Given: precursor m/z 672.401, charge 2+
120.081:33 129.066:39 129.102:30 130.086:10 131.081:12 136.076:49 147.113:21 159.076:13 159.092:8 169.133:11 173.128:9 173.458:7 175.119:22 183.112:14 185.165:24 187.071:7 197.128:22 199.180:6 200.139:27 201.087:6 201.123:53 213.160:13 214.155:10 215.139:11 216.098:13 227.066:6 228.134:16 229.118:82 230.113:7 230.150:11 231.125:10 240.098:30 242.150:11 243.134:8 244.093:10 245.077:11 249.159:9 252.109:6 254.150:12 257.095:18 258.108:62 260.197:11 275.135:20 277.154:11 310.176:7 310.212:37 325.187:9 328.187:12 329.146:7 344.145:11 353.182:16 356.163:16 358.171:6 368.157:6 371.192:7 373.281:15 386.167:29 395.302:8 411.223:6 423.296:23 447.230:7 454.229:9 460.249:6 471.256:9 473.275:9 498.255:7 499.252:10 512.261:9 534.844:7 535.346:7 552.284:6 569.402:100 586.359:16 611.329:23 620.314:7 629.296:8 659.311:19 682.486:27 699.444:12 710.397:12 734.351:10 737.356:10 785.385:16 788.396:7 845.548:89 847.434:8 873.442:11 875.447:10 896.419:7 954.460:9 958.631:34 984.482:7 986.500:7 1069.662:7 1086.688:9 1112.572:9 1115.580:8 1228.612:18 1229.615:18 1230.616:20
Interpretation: GAEQIYIPVLIK [0.99]
PTMs: none
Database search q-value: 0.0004
Source protein: Tryptophanase (tnaA, Q8XB34)
Position in protein: 104-115
Organism: Escherichia coli
Peak annotations:
129.066 b2
129.102 y1-H2O
130.086 y1-NH3
136.076 imm(Y)
147.113 y1
230.113 a3
240.098 b3-H2O
258.108 b3
260.197 y2
310.212 int. IPV
329.146 int. AEQ
353.182 int. EQI-H2O
358.171 a4
368.157 b4-H2O
371.192 int. EQI
373.281 y3
386.167 b4
423.296 int. IPVL
471.256 a5
473.275 int. YIPV
499.252 b5
569.402 y5
682.486 y6
845.548 y7
958.631 y8
1069.662 y9-NH3
1086.688 y9

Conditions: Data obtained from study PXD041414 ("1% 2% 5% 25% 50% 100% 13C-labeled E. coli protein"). Taxon: Escherichia coli. Sample details: material: cells; medium: M9 minimal medium with glucose; extract: TCA-acetone protein extract, FASP tryptic digest; treatment: 13C-glucose labelling; dose: 5% 13C atom abundance. The digesting enzyme was trypsin. Mass spectrometer Orbitrap Fusion, fragmentation HCD.